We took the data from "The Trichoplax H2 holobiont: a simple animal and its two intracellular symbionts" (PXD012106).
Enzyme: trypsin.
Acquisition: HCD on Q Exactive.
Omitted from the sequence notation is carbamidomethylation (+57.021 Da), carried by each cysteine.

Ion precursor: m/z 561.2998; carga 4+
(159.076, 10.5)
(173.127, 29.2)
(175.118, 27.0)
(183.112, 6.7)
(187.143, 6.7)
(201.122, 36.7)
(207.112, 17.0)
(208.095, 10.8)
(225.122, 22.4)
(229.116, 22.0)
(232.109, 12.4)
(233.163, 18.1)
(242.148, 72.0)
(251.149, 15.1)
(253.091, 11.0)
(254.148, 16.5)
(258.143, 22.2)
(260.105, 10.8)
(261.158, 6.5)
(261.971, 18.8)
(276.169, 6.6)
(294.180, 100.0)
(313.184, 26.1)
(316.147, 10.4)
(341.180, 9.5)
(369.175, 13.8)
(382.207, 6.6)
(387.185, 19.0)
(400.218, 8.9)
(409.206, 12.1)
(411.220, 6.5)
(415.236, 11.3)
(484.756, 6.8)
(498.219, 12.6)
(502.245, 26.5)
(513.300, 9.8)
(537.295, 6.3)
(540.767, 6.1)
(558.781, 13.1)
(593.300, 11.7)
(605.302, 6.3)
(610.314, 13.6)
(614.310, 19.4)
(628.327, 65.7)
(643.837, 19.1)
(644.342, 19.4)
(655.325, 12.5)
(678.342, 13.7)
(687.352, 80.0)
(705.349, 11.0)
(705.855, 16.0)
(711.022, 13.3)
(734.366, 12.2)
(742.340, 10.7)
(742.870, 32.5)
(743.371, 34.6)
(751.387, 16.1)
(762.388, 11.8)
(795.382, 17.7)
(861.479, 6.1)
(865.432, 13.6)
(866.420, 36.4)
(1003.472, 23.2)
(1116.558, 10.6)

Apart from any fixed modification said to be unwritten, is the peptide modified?
None.

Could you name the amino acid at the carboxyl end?
K (lysine).

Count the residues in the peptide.
Residue count: 20.

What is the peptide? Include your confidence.
LQASLDLQSGILHAEEKDFK - 0.99

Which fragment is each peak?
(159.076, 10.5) [internal-AS]
(173.127, 29.2) [internal-SL-CO]
(175.118, 27.0) [?]
(183.112, 6.7) [internal-SL-H2O]
(187.143, 6.7) [?]
(201.122, 36.7) [internal-SL]
(207.112, 17.0) [?]
(208.095, 10.8) [?]
(225.122, 22.4) [b(2)-NH3]
(229.116, 22.0) [internal-LD]
(232.109, 12.4) [?]
(233.163, 18.1) [?]
(242.148, 72.0) [b(2)]
(251.149, 15.1) [internal-LH]
(253.091, 11.0) [?]
(254.148, 16.5) [?]
(258.143, 22.2) [internal-EK]
(260.105, 10.8) [?]
(261.158, 6.5) [?]
(261.971, 18.8) [?]
(276.169, 6.6) [y(2)-H2O]
(294.180, 100.0) [y(2)]
(313.184, 26.1) [b(3)]
(316.147, 10.4) [internal-SLD]
(341.180, 9.5) [?]
(369.175, 13.8) [internal-EEK-H2O]
(382.207, 6.6) [b(4)-H2O]
(387.185, 19.0) [internal-EEK]
(400.218, 8.9) [b(4)]
(409.206, 12.1) [y(3)]
(411.220, 6.5) [?]
(415.236, 11.3) [?]
(484.756, 6.8) [?]
(498.219, 12.6) [?]
(502.245, 26.5) [y(8)++]
(513.300, 9.8) [b(5)]
(537.295, 6.3) [y(4)]
(540.767, 6.1) [?]
(558.781, 13.1) [y(9)++]
(593.300, 11.7) [?]
(605.302, 6.3) [?]
(610.314, 13.6) [b(6)-H2O]
(614.310, 19.4) [?]
(628.327, 65.7) [b(6)]
(643.837, 19.1) [y(11)++]
(644.342, 19.4) [y(11)++ 13C]
(655.325, 12.5) [?]
(678.342, 13.7) [y(12)-H2O++]
(687.352, 80.0) [y(12)++]
(705.349, 11.0) [?]
(705.855, 16.0) [?]
(711.022, 13.3) [?]
(734.366, 12.2) [?]
(742.340, 10.7) [?]
(742.870, 32.5) [y(13)-NH3++]
(743.371, 34.6) [y(13)-NH3++ 13C]
(751.387, 16.1) [y(13)++]
(762.388, 11.8) [?]
(795.382, 17.7) [y(6)]
(861.479, 6.1) [?]
(865.432, 13.6) [y(15)++]
(866.420, 36.4) [y(7)]
(1003.472, 23.2) [y(8)]
(1116.558, 10.6) [y(9)]

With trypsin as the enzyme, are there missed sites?
The chain stayed uncut after K17, which makes 1.

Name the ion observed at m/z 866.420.
Ion y(7) is the peak at m/z 866.420: the last 7 residues (AEEKDFK), charge 1+.